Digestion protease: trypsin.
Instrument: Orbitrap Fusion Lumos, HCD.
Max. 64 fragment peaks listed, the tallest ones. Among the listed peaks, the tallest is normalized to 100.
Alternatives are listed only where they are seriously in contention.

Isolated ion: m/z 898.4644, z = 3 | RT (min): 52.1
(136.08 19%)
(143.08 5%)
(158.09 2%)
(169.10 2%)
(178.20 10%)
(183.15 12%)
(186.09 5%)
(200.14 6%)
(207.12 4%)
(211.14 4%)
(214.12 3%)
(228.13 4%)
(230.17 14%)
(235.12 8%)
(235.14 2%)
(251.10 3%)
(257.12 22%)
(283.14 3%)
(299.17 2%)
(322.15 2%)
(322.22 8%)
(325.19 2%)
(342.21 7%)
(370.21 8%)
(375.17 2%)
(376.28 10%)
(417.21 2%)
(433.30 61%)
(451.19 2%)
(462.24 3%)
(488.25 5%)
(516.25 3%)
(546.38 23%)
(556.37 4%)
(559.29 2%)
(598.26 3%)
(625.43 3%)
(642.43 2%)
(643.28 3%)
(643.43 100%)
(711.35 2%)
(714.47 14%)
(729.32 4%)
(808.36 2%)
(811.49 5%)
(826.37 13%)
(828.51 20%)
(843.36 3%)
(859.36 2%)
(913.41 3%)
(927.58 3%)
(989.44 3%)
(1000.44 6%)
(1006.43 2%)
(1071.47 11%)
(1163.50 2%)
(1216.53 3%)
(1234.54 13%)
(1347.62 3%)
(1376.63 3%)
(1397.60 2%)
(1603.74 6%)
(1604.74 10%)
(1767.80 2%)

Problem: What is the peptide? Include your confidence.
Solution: AANLYASSPHSEFLDYVNAPIGK[TMT6plex]
ID confidence: 0.99

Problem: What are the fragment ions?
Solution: y1 376.28; y2 433.30; y3 546.38; y4 643.43; y4(2+) 322.22; y5 714.47; y6 828.51; y7 927.58; b2 143.08; b3 257.12; b4 370.21; b15 1603.74; y4-H2O 625.43; y6-NH3 811.49; b5-NH3 516.25; a4 342.21; int. AN-CO 158.09; int. AP 169.10; int. PI-CO 183.15; int. AN 186.09; int. NL-CO 200.14; int. PH-CO 207.12; int. PI 211.14; int. VN 214.12; int. NL 228.13; int. PH 235.12; int. NAP 283.14; int. ANL 299.17; int. SPH 322.15; int. PHSE 451.19; int. ANLY 462.24; int. PHSEF 598.26; int. PHSEFL 711.35; Imm-Y 136.08; tag ion 230.17; b15+i 1604.74

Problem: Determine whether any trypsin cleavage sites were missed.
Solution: No missed sites.

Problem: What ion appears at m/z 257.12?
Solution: mz=257.12; ion=b3; description=the first 3 residues (AAN), charge 1+